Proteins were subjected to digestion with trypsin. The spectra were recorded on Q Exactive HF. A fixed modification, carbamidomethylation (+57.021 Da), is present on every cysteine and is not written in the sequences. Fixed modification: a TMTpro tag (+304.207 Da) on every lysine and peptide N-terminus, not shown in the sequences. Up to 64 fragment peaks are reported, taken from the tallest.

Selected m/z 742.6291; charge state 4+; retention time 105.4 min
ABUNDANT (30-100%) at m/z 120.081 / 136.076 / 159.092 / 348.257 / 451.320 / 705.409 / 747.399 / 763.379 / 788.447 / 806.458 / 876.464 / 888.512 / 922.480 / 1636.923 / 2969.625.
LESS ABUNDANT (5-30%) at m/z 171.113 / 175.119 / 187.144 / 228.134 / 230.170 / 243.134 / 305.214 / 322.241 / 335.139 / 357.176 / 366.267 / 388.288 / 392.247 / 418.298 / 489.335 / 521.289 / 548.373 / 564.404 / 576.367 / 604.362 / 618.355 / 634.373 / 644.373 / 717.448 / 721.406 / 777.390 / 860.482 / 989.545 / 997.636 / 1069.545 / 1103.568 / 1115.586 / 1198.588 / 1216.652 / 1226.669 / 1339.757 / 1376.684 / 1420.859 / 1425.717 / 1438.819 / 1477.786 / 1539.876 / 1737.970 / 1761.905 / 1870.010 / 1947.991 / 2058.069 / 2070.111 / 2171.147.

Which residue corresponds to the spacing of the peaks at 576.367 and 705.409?
The gap is 129.042, which matches glutamate (E), residue mass 129.043.

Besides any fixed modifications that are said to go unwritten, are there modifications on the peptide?
No, there is none to report.

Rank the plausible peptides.
LASETLEELDWCLDQLETLQTR
Estimated probability: 99%

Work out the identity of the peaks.
159.09 [imm W]; 747.40 [y6]; 788.45 [b5-H2O]; 806.46 [b5]; 705.41 [b4]; 860.48 [y7]; 418.30 [b1]; 618.36 [y5]; 548.37 [a3]; 1103.57 [y9]; 175.12 [y1]; 305.21 [cleaved tag]; 1216.65 [y10]; 489.34 [b2]; 576.37 [b3]; 357.18 [internal LDQ]; 1376.68 [y11]

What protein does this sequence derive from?
3',5'-cyclic-AMP phosphodiesterase 4D (Pde4d, P14270), residues 271 to 292 (not unique: other genes encoding it, 1).

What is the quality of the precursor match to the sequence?
Theoretical m/z 742.6290; mass error +0.2 ppm.

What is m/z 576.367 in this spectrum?
mz=576.367; ion=b3; description=the first 3 residues (LAS), charge 1+

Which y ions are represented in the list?
y1, y5, y6, y7, y9, y10 and y11.